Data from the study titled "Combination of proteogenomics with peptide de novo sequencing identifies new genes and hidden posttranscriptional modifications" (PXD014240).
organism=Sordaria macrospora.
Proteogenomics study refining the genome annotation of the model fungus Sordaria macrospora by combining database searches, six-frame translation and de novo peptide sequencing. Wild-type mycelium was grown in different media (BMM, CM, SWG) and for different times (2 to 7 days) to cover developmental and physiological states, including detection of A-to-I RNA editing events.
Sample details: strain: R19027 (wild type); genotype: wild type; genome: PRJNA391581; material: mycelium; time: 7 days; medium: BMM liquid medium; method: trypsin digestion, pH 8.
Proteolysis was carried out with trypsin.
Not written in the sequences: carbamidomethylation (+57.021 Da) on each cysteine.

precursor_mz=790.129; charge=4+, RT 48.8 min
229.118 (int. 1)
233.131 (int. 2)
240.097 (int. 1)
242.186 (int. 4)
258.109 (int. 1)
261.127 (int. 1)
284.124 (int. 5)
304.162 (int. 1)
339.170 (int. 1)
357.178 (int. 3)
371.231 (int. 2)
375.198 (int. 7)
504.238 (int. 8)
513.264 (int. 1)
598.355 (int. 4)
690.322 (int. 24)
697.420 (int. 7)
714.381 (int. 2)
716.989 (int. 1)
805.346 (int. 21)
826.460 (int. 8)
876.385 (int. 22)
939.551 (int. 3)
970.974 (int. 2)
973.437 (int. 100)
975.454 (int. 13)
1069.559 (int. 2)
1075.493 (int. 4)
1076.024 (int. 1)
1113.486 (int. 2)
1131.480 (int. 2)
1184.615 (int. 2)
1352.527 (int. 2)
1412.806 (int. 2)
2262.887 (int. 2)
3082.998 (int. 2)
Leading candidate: LKEQVVELEDKVGGENGDSGTPADWEAER
Assignment confidence: 0.90
Monoisotopic mass: 3156.4847 Da | Cleavages seen: 13 of 28 | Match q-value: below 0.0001 | Protein match: Uncharacterized protein (SMACR_01306, A0A8S8ZXV2) | Protein positions: 1256-1284 | Organism: Sordaria macrospora | Observed mass: 3156.487 Da
Ion assignments:
304.162,y2 +ER
375.198,y3 +A
504.238,y4 +E
690.322,y5 +W
805.346,y6 +D
876.385,y7 +A
973.437,y8 +P
242.186,b2 +LK
371.231,b3 +E
598.355,b5 +QV
697.420,b6 +V
826.460,b7 +E
939.551,b8 +L
1113.486,y10-H2O
229.118,VE internal
240.097,EQ-H2O internal
258.109,EQ internal
284.124,PAD internal
357.178,EQV internal